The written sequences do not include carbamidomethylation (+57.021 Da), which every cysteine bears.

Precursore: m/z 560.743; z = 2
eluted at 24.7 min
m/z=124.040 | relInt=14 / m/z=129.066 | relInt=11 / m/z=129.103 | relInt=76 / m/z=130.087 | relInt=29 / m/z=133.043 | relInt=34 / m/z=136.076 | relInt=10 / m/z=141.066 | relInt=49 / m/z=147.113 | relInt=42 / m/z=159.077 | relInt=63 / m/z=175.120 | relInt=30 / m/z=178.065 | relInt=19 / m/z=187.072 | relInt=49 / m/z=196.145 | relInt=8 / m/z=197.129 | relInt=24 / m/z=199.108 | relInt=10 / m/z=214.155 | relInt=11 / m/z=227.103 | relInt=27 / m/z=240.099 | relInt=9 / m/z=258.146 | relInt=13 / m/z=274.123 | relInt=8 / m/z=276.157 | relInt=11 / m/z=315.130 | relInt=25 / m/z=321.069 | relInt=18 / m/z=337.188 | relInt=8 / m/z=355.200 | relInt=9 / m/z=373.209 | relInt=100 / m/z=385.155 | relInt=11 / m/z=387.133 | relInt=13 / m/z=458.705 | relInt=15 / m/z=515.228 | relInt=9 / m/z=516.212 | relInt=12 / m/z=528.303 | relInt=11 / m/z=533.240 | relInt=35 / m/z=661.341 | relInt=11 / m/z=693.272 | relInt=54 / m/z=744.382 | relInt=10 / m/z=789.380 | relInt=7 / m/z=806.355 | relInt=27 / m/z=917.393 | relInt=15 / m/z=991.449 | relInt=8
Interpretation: GEQICCPEK, very strong, 99%
Elemental formula: C44H73N13O17S2; Matched intensity: 73%; Protein match: Glycine reductase complex selenoprotein GrdB2 (grdB-2, Q73KU8); Protein positions: 159-167; Protein's organism: Treponema denticola; Observed mass: 1119.471 Da; Stretches of unproven order: G1-E2
Ion assignments: {"129.103": "y1-H2O", "130.087": "y1-NH3", "133.043": "imm. C(cam)", "147.113": "y1", "159.077": "a2", "187.072": "b2", "199.108": "int. PE-CO", "227.103": "int. PE", "258.146": "y2-H2O", "274.123": "int. IC", "276.157": "y2", "315.130": "b3", "321.069": "int. CC", "355.200": "y3-H2O", "373.209": "y3", "387.133": "int. CPE", "458.705": "y7-H2O++", "515.228": "y4-H2O", "516.212": "y4-NH3", "533.240": "y4", "693.272": "y5", "806.355": "y6", "917.393": "y7-NH3"}

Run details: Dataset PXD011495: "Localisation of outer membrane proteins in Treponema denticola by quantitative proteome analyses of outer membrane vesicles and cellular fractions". The sample material stems from Treponema denticola ATCC 35405. Sample details: strain: ATCC 35405. Digestion: trypsin. The spectra come from Q Exactive, and fragmentation was by HCD.